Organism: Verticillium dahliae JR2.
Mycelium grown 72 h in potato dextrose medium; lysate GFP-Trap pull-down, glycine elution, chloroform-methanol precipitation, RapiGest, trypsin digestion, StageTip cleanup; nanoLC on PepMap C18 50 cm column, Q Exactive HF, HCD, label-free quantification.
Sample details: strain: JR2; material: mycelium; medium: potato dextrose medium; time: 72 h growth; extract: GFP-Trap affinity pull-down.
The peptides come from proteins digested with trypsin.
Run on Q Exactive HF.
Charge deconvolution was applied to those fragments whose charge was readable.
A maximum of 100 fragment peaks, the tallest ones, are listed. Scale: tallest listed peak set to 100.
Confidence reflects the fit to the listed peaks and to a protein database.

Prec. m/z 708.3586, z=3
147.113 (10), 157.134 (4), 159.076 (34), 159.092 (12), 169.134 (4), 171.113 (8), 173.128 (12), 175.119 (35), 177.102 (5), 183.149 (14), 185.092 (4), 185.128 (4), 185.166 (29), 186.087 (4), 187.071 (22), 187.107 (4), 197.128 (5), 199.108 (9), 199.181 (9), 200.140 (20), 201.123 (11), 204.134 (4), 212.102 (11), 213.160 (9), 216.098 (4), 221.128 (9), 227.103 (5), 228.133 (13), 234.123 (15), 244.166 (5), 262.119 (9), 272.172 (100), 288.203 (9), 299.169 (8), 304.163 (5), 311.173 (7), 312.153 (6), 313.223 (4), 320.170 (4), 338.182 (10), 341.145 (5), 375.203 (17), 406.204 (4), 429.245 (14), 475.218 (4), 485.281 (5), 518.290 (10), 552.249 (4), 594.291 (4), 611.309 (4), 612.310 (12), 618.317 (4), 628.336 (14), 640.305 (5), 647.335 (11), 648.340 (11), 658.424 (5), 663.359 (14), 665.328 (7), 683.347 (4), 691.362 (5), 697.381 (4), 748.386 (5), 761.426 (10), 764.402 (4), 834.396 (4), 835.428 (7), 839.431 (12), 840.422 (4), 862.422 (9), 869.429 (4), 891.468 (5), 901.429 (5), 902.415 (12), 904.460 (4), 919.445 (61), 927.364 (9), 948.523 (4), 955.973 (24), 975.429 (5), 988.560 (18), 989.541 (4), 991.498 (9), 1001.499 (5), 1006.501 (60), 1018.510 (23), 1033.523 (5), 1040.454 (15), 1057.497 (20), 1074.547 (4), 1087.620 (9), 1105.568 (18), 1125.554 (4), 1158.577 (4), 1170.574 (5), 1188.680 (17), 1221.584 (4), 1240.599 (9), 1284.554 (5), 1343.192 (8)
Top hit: YRPVFLDDVVGNTETIER, probability 90%
Modifications: none
Chemical formula: C94H147N25O31
Monoisotopic mass: 2122.0695 Da
Error: -7.3 ppm
Source protein: AAA+ ATPase domain-containing protein (BJF96_g6045, A0A2J8D7F5)
Location: 43-60
Residues whose order the peaks leave open: Y1-R2, P3-F5, L6-D7, T15-I16
Assigned peaks:
919.445 y8
1006.501 b8
175.119 y1
1018.510 y9
1105.568 b9
663.359 b5
902.415 y8-NH3
647.335 y5
518.290 y4
862.422 y7
665.328 y12-H2O(2+)
304.163 y2
891.468 b7
901.429 y8-H2O
1001.499 y9-NH3
748.386 y6
320.170 b2